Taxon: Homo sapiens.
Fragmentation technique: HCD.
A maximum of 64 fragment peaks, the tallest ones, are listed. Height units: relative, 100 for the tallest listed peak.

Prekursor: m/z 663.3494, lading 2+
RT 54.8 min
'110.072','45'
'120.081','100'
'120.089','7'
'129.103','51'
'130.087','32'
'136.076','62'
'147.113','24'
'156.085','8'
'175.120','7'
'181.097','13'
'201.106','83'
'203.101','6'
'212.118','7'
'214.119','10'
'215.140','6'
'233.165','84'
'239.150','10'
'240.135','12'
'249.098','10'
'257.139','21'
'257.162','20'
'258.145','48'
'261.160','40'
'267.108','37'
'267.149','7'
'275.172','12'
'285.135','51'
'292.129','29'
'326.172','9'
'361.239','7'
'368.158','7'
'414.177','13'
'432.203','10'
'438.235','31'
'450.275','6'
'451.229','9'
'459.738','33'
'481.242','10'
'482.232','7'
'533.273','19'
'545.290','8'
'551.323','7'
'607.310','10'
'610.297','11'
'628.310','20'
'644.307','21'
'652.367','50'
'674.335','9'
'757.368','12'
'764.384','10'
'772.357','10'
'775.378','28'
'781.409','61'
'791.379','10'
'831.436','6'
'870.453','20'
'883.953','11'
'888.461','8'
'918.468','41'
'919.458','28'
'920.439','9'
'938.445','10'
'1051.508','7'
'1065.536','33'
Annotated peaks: 147.113 y1, 275.172 y2, 438.235 y3, 551.323 y4, 652.367 y5, 781.409 y6, 918.468 y7, 459.738 y7++, 1065.536 y8, 533.273 y8++, 261.160 b2, 545.290 b4, 674.335 b5, 775.378 b6, 888.461 b7, 129.103 y1-H2O, 130.087 y1-NH3, 257.162 y2-H2O, 258.145 y2-NH3, 764.384 y6-NH3, 451.229 y7-NH3++, 757.368 b6-H2O, 870.453 b7-H2O, 233.165 a2, 215.140 internal-TL, 249.098 internal-HE-H2O, 257.139 internal-FH-CO, 267.108 internal-HE, 285.135 internal-FH, 292.129 internal-YQ, 368.158 internal-HET, 414.177 internal-FHE, 432.203 internal-FFH, 481.242 internal-HETL, 110.072 Imm-H, 120.081 Imm-F, 136.076 Imm-Y
Candidate peptides:
  IFFHETLYQK (confidence 99%)
Chemical formula: C65H92N14O16 | Intensity explained: 76% | Backbone bonds with an ion: 8 of 9 | Protein match: Fructose-bisphosphate aldolase C (ALDOC, P09972) | Location: 78-87 | Organism: Homo sapiens